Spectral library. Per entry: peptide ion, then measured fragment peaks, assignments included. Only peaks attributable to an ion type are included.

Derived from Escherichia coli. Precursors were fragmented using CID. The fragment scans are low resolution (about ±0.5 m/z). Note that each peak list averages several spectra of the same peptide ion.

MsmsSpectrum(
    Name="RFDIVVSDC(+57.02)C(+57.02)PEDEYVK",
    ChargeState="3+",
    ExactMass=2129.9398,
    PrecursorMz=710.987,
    mz=[409.10, 440.30, 520.40, 538.30, 600.30, 617.80, 626.70, 631.30, 632.30, 653.30, 654.30, 657.60, 675.50, 701.60, 730.40, 731.30, 751.00, 782.40, 797.60, 817.40, 818.50, 853.00, 879.30, 880.30, 932.50, 933.60, 943.50, 984.10, 992.80, 1039.30, 1040.30, 1092.40, 1093.50, 1199.40, 1252.50, 1253.50],
    h=[13, 44, 26, 7, 25, 10, 37, 51, 13, 11, 6, 21, 15, 20, 46, 15, 15, 6, 10, 15, 8, 9, 100, 46, 15, 6, 42, 20, 84, 25, 12, 11, 8, 10, 15, 9],
    ion=["y3", "y7++", "y8++", "y4", "y9++", "b10-H2O++", "b10++", "b5", "b5 isotope", "y5", "y5 isotope", "y10++", "b11++", "y11++", "b6", "b6 isotope", "y12++", "y6", "b13++", "b7", "b7 isotope", "b14-H2O++", "y7", "y7 isotope", "b8", "b8 isotope", "b15++", "b16-H2O++", "b16++", "y8", "y8 isotope", "b9", "b9 isotope", "y9", "b10", "b10 isotope"]
)
Assignment confidence: 99%

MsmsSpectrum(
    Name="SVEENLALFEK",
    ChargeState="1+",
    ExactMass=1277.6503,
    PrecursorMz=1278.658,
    mz=[423.20, 536.20, 537.30, 607.20, 608.30, 654.20, 655.20, 672.30, 720.30, 721.40, 725.20, 743.20, 834.40, 835.40, 838.30, 856.40, 857.40, 963.30, 964.30, 985.40, 986.40, 987.30, 1003.40, 1004.50, 1092.40, 1093.60, 1114.50, 1132.40, 1133.50, 1260.60],
    h=[21, 55, 22, 65, 27, 100, 46, 22, 25, 15, 81, 13, 55, 14, 43, 26, 11, 45, 26, 29, 42, 12, 29, 13, 26, 15, 19, 30, 12, 44],
    ion=["y3", "y4", "y4 isotope", "y5", "y5 isotope", "b6-H2O", "b6-H2O isotope", "b6", "y6", "y6 isotope", "b7-H2O", "b7", "y7", "y7 isotope", "b8-H2O", "b8", "b8 isotope", "y8", "y8 isotope", "b9-H2O", "b9-NH3", "b9-NH3 isotope", "b9", "b9 isotope", "y9", "y9 isotope", "b10-H2O", "b10", "b10 isotope", "p-H2O"]
)
Assignment confidence: 99%

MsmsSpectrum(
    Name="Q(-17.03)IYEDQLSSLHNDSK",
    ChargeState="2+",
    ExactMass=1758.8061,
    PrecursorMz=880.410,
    mz=[349.30, 388.30, 446.20, 463.20, 464.30, 517.20, 582.30, 600.30, 601.30, 614.30, 622.30, 632.30, 633.30, 687.00, 713.40, 714.40, 742.30, 760.40, 761.40, 768.60, 783.40, 800.40, 801.50, 845.40, 855.40, 887.40, 888.50, 942.50, 960.50, 961.40, 982.50, 1000.50, 1001.50, 1111.50, 1112.50, 1128.50, 1129.50, 1243.40, 1244.50, 1297.50, 1298.50, 1411.60, 1412.60, 1509.60, 1526.60, 1527.60, 1613.60, 1614.70],
    h=[10, 20, 10, 33, 9, 26, 20, 79, 27, 10, 23, 31, 12, 15, 43, 13, 15, 34, 11, 35, 17, 100, 38, 17, 14, 67, 27, 11, 15, 10, 13, 93, 46, 29, 17, 24, 12, 33, 22, 33, 19, 11, 10, 11, 78, 61, 11, 10],
    ion=["y3", "b3", "y4-NH3", "y4", "y4 isotope", "b4", "y5-H2O", "y5", "y5 isotope", "b5-H2O", "y11++", "b5", "b5 isotope", "y12++", "y6", "y6 isotope", "b6-H2O", "b6", "b6 isotope", "y13++", "y7-NH3", "y7", "y7 isotope", "a7", "b7-H2O", "y8", "y8 isotope", "b8-H2O", "b8", "b8 isotope", "y9-H2O", "y9", "y9 isotope", "y10-NH3", "y10-NH3 isotope", "y10", "y10 isotope", "y11", "y11 isotope", "b11", "b11 isotope", "b12", "b12 isotope", "b13-NH3", "b13", "b13 isotope", "b14", "b14 isotope"]
)
Assignment confidence: 99%

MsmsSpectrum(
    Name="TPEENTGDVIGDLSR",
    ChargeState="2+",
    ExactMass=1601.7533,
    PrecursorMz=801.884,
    mz=[262.20, 310.20, 328.30, 357.30, 375.30, 457.30, 490.30, 547.30, 548.40, 553.20, 571.30, 654.30, 655.30, 660.40, 661.50, 701.30, 711.30, 751.70, 759.50, 760.50, 793.00, 826.30, 844.40, 845.40, 874.60, 875.40, 925.50, 931.60, 932.60, 943.50, 1032.60, 1056.40, 1128.60, 1146.50, 1147.60, 1228.50, 1229.50, 1275.50, 1341.50, 1342.60, 1404.70],
    h=[7, 8, 7, 5, 37, 10, 9, 100, 21, 6, 13, 7, 7, 63, 19, 5, 7, 45, 56, 20, 25, 6, 21, 9, 15, 6, 10, 64, 21, 11, 37, 17, 6, 37, 13, 27, 14, 20, 28, 23, 9],
    ion=["y2", "b3-H2O", "b3", "y3-H2O", "y3", "b4", "y4", "y5", "y5 isotope", "b5-H2O", "b5", "b6-H2O", "b6-NH3", "y6", "y6 isotope", "a7", "b7-H2O", "y14++", "y7", "y7 isotope", "p-H2O++", "b8-H2O", "b8", "b8 isotope", "y8", "y8 isotope", "b9-H2O", "y9", "y9 isotope", "b9", "y10", "b10", "y11-H2O", "y11", "y11 isotope", "b12", "b12 isotope", "y12", "b13", "b13 isotope", "y13"]
)
Assignment confidence: 99%